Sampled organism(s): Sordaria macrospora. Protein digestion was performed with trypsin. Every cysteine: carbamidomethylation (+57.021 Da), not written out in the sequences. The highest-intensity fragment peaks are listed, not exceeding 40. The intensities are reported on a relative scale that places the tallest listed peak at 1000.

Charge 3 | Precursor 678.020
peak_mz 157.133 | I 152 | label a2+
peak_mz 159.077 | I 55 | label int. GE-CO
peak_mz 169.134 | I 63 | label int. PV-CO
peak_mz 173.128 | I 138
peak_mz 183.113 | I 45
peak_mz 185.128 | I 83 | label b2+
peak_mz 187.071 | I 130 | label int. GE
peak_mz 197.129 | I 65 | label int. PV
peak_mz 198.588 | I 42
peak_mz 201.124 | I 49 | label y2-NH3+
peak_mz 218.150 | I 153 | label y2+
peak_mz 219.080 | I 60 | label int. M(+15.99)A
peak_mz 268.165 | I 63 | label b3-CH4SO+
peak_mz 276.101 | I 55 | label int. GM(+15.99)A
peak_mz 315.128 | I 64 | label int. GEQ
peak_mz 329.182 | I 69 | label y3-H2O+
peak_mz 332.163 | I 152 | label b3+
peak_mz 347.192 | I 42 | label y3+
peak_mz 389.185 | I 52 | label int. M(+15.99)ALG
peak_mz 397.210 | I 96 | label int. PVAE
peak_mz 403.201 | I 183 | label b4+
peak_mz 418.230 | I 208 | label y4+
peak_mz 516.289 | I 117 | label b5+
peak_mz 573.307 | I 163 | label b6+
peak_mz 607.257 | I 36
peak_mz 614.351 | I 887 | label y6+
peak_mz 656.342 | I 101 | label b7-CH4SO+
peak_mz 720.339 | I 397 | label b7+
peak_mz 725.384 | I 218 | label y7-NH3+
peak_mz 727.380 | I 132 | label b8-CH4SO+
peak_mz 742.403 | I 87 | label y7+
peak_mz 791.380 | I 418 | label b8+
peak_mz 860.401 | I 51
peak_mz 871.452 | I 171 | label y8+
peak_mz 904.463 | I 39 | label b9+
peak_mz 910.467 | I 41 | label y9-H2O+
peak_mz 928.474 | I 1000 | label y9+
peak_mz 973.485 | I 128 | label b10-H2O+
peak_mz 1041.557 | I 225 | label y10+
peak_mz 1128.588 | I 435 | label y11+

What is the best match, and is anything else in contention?
ALM(+15.99)ALGM(+15.99)ALSIGEQPVAEAK
Assignment confidence: high, 99%
Alternative assignments: none in contention

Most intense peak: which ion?
m/z 928.474 corresponds to y9+, i.e. the last 9 residues (GEQPVAEAK), charge 1+.